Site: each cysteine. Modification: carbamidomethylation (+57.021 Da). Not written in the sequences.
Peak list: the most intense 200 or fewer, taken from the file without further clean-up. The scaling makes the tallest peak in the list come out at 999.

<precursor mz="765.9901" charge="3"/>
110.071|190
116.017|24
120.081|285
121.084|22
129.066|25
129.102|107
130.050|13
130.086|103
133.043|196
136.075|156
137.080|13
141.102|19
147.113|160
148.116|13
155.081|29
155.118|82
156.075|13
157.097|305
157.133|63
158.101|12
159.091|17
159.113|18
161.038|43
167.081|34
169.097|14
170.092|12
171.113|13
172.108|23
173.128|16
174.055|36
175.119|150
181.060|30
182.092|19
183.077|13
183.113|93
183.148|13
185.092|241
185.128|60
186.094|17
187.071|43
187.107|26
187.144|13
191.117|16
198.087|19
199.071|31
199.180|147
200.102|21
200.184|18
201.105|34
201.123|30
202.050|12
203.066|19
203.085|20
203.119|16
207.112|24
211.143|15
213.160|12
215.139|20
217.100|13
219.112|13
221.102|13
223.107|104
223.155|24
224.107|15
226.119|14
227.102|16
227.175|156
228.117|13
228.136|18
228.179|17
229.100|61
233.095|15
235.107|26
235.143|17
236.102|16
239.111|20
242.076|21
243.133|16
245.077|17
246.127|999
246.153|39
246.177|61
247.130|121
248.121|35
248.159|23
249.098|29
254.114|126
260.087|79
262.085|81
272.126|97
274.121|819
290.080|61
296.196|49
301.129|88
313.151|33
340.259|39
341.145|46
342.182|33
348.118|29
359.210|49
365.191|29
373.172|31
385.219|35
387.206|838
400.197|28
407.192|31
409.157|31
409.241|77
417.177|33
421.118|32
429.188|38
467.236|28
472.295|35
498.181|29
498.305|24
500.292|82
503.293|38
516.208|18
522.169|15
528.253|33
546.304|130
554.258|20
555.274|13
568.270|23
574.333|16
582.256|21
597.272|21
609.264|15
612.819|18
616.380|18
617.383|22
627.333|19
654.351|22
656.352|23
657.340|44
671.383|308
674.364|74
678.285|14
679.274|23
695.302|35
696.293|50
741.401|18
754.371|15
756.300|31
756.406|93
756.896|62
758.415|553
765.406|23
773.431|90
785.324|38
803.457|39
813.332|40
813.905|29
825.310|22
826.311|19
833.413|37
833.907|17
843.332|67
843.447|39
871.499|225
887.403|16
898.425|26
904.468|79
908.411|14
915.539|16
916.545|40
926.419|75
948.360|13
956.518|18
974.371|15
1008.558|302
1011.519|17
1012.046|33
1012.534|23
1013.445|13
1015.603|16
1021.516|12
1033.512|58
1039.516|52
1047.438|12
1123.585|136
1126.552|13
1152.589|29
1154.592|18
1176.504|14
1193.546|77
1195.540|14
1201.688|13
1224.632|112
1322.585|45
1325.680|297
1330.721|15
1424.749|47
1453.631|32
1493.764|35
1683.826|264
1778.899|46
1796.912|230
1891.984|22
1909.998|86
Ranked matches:
#1 SPSYFNM[+15.9949]MECEMVQHYVK [95%]
Modifications: oxidation on M7; Error: +0.7 ppm; Matched intensity: 27%; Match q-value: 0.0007; Measured neutral mass: 2294.948 Da; Order not fixed by the main ion series: S1-P2, Y4-F5
Peak assignments: Imm-H (110.071), Imm-F (120.081), Imm-F isotope (121.084), y1-18 (129.102), y1-17 (130.086), Imm-C(cam) (133.043), Imm-Y (136.075), Imm-Y isotope (137.080), y1 (147.113), y1 isotope (148.116), a2 (157.097), a2 isotope (158.101), b2-18 (167.081), b2 (185.092), b2 isotope (186.094), y2 (246.177), b3-18 (254.114), b3 (272.126), internal VQH (365.191), internal HYV (400.197), y3 (409.241), b4-18 (417.177), internal MEC (421.118), internal QHY (429.188), internal NM[+15.9949]ME (522.169), internal VQHY (528.253), y4 (546.304), a5 (554.258), b5 (582.256), y9(2+) (597.272), internal PSYFN (609.264), y5-17 (657.340), y5 (674.364), b6-18 (678.285), b6-17 (679.274), b6 (696.293), internal PSYFNM[+15.9949] (756.300), y6-17 (756.406), y6 (773.431), b7-18 (825.310), b7-18 isotope (826.311), b7 (843.332), y7 (904.468), b8 (974.371), y8 (1033.512), y16-18(2+) (1047.438), y9-17 (1176.504), y9 (1193.546), y10 (1322.585), y11 (1453.631)

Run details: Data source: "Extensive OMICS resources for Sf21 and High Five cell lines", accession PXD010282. Organisms in this study: Spodoptera frugiperda and Trichoplusia ni. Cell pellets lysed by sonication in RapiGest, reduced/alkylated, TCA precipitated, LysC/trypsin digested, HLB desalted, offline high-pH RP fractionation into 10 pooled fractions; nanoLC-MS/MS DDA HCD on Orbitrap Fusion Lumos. Conditions of this sample: strain: Sf21; material: cells; extract: tryptic peptides, high pH reversed-phase prefractionated; method: MaxQuant Andromeda peak list, HCD FTMS. The digesting enzyme was trypsin. Where isotope peaks gave a fragment's charge, it was converted to its singly charged m/z.